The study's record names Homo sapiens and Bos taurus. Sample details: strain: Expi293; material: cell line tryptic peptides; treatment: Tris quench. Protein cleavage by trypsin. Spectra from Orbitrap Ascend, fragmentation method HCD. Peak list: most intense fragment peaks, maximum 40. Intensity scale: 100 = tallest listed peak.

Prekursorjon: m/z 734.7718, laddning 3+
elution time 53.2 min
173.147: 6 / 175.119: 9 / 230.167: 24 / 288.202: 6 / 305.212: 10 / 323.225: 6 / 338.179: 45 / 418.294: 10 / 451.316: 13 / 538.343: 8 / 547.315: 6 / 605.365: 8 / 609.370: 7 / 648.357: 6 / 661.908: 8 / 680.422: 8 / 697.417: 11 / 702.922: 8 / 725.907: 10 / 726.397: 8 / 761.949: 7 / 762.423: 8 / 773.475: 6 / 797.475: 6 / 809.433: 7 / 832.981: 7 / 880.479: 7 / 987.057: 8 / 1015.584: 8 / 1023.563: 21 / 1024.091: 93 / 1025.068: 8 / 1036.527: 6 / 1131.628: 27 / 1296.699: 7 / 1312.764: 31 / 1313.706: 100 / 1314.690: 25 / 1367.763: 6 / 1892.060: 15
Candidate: [TMTpro]-LTEK[TMTpro]ELAEAASK[TMTpro] (0.90)
Modifications: a TMTpro tag on the N-terminus, a TMTpro tag on K4 and a TMTpro tag on K12; Mass error: -6.9 ppm; Explained intensity: 16%; Backbone bonds with an ion: 8 of 11; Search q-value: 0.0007; Order not shown by the fragments: T2-E5
Peak identities: 305.212 [intact tag]; 418.294 [b1]; 451.316 [y1]; 538.343 [y2]; 605.365 [b5++]; 661.908 [b6++]; 680.422 [y4]; 697.417 [b7++]; 761.949 [b8++]; 797.475 [b9++]; 832.981 [b10++]